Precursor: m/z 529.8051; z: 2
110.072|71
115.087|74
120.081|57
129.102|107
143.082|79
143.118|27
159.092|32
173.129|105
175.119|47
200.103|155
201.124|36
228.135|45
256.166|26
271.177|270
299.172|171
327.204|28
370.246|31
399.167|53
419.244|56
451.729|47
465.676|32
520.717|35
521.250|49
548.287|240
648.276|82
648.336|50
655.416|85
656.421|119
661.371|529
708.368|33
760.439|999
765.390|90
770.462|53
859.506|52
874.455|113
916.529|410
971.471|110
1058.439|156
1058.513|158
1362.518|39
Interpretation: AAGVVLEMIR (0.99)
PTMs: none; Theoretical neutral mass: 1057.5954 Da; Cleavages seen: 7 of 9; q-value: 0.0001; Taxon: Homo sapiens; Residues whose order the peaks leave open: M8-I9
Peak identities: 115.09 a_2, 143.08 b_2, 175.12 y_1, 200.10 b_3, 228.14 int(AGV), 256.17 int(GVV), 271.18 y_2-NH3, 299.17 b_4, 327.20 int(AGVV), 419.24 y_3, 548.29 y_4, 661.37 y_5, 760.44 y_6, 859.51 y_7, 916.53 y_8

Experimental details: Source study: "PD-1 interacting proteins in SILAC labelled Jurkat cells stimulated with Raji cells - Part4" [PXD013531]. The material is from Homo sapiens. Experimental condition: strain: Jurkat T cells with heavy-labelled Raji B cells; material: PD-1-OST affinity-purified complexes from cell lysate; extract: Strep-Tactin affinity purification. Protease for the digest: trypsin. What were the spectra measured on? Orbitrap Fusion Lumos. Where isotope peaks gave a fragment's charge, it was converted to its singly charged m/z.